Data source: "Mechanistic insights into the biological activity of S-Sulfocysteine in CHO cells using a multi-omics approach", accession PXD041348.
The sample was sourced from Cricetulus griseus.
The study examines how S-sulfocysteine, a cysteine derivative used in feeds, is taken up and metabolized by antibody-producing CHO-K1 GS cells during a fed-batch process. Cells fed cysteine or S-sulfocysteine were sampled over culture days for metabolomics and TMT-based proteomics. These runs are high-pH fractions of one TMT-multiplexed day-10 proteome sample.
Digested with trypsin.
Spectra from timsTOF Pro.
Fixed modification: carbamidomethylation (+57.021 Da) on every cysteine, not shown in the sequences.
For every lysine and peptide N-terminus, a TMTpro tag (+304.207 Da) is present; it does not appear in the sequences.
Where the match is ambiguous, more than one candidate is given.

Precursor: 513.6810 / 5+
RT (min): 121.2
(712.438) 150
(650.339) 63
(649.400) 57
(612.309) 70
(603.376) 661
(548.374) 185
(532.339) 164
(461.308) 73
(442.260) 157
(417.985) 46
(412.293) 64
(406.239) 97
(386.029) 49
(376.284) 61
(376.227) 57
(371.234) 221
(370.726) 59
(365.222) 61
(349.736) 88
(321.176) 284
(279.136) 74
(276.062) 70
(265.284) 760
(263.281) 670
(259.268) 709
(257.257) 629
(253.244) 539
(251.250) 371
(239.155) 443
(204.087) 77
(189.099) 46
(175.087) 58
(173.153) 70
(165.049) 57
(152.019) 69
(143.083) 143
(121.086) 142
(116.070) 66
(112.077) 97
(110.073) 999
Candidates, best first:
- VQAHAAAALINFTEDCPK [0.90]
Mods: only the fixed ones
Chemical formula: C101[13C]14H184N26[15N]4O33S
Calculated mass: 2563.3714 Da
Bonds covered: 4 of 17
Residues the ladder does not order: V1-Q2, H4-A5, A6-C16, P17-K18
Matched peaks: 110.073 -> immonium H; 376.284 -> a1; 406.239 -> b5(2+); 532.339 -> b2; 548.374 -> y2; 603.376 -> b3